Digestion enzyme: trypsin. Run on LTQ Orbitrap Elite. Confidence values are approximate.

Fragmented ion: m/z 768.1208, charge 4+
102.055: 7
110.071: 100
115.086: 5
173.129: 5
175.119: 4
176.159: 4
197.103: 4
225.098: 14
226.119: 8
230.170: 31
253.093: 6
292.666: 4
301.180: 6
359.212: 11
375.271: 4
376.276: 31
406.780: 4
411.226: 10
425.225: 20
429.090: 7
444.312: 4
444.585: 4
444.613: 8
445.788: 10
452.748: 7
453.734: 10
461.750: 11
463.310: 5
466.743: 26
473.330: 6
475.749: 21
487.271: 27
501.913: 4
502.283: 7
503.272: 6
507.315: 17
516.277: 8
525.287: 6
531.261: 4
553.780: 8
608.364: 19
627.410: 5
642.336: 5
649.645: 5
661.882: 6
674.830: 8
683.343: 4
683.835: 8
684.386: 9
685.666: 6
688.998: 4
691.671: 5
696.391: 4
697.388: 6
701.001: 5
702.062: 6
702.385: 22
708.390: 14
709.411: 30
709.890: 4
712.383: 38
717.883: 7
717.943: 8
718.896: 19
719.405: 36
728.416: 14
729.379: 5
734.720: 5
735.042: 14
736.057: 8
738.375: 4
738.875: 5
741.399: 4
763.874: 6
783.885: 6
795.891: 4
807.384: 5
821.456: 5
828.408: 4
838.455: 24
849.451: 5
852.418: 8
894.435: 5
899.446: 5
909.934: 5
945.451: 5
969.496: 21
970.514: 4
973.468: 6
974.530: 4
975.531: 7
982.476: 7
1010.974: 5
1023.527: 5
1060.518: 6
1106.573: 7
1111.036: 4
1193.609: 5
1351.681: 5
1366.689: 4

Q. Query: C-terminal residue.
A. K, that is, lysine.

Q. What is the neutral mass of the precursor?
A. The calculation (m/z − 1.00728) × 4 returns 3068.454 Da.

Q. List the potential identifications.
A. [+229.1629]-EQPQHTVMADHSQSASHMETTMK[+229.1629] (firm)

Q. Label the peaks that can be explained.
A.
m/z 102.055: immonium E
m/z 110.071: immonium H
m/z 197.103: int(HS-CO)
m/z 225.098: int(HS)
m/z 226.119: int(QP)
m/z 230.170: cleaved tag
m/z 253.093: int(DH)
m/z 359.212: b(1)
m/z 376.276: y(1)
m/z 411.226: y(5)-NH3^2
m/z 425.225: b(5)^2
m/z 466.743: b(6)-H2O^2
m/z 475.749: b(6)^2
m/z 487.271: b(2)
m/z 501.913: b(11)^3
m/z 507.315: y(2)
m/z 516.277: b(7)-H2O^2
m/z 525.287: b(7)^2
m/z 553.780: y(7)^2
m/z 608.364: y(3)
m/z 674.830: b(10)-H2O^2
m/z 683.835: b(10)^2
m/z 701.001: b(17)^3
m/z 709.411: y(4)
m/z 712.383: b(4)
m/z 763.874: precursor-NH3^4
m/z 783.885: y(12)^2
m/z 795.891: b(12)^2
m/z 821.456: a(5)
m/z 838.455: y(5)
m/z 849.451: b(5)
m/z 852.418: y(13)^2
m/z 894.435: b(14)-H2O^2
m/z 909.934: y(14)^2
m/z 945.451: y(15)^2
m/z 969.496: y(6)
m/z 973.468: b(16)-H2O^2
m/z 982.476: b(16)^2
m/z 1010.974: y(16)^2
m/z 1060.518: y(17)^2
m/z 1106.573: y(7)
m/z 1111.036: y(18)^2
m/z 1193.609: y(8)
m/z 1351.681: y(10)
m/z 1366.689: b(10)

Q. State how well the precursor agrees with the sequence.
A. Computed m/z 768.1203, giving +0.7 ppm error.

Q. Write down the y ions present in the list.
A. y1, y2, y3, y4, y5, y6, y7, y8, y10, y12, y13, y14, y15, y16, y17 and y18.